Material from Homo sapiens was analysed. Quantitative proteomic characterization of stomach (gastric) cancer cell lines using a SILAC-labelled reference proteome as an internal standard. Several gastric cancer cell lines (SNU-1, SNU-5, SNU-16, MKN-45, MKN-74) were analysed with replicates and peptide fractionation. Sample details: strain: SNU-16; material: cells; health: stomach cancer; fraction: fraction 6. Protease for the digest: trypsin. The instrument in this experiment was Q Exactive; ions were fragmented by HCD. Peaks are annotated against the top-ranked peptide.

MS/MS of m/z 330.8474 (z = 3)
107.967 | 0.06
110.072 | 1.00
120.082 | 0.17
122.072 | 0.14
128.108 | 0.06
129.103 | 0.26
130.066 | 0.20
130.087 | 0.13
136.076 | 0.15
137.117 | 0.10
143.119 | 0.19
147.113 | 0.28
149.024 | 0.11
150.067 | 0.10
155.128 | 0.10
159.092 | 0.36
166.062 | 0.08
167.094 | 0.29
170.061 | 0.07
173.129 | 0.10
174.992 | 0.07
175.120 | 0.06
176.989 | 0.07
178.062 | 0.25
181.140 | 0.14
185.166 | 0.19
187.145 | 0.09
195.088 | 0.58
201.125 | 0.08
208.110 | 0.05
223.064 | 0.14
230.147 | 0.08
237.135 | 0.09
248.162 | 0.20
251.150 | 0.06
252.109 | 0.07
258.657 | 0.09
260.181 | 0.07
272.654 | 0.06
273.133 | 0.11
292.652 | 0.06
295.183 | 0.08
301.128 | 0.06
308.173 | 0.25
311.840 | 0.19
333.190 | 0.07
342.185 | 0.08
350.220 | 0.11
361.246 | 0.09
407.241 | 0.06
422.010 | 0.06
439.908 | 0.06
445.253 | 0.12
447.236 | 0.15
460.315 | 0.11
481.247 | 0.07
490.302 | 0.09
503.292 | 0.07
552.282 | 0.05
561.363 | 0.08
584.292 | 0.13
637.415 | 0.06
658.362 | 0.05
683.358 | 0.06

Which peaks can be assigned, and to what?
immonium H	110.072
y1-H2O	129.103
y1-NH3	130.087
y1	147.113
immonium W	159.092
a2	167.094
b2	195.088
VH internal	237.135
HI internal	251.150
HN internal	252.109
b5 2+	272.654
NW-CO internal	273.133
y4 2+	292.652
NW internal	301.128
b3	308.173
y7 3+	311.840
y2	333.190
y5 2+	342.185
HIV internal	350.220
b4	407.241
y3	447.236
y4	584.292
y5	683.358

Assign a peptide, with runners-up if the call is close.
#1 GHIVHNWK - high, 99%